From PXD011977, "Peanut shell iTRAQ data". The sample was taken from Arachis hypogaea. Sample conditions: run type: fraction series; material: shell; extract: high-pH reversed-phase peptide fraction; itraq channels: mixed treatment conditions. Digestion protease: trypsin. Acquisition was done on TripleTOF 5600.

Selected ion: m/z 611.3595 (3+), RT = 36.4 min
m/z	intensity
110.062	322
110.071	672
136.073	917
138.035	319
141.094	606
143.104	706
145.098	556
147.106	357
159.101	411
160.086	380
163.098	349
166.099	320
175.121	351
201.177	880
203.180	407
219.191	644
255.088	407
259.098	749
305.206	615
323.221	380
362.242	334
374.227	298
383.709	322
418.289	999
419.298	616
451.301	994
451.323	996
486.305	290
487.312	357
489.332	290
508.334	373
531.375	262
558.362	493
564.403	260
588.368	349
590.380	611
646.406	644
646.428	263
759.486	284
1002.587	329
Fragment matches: 451.323 -> y1 +K[iTRAQ8plex], 588.368 -> y2 +H, 418.289 -> b1 +[iTRAQ8plex]-L, 531.375 -> b2 +L, 646.406 -> b3 +D, 759.486 -> b4 +L, 1002.587 -> b6 +EN, 110.071 -> H immonium
Potential peptides:
1) [iTRAQ8plex]-LLDLENELHK[iTRAQ8plex] | 99%
Mods: an iTRAQ 8-plex tag on the N-terminus and an iTRAQ 8-plex tag on K10
Chemical formula: C68[13C]14H138N20[15N]2O24
Matched intensity: 23%
Cleavages seen: 7 of 9
Source protein: Jacalin-type lectin domain-containing protein (Ahy_B04g073188, A0A444ZPU9)
Protein positions: 592-601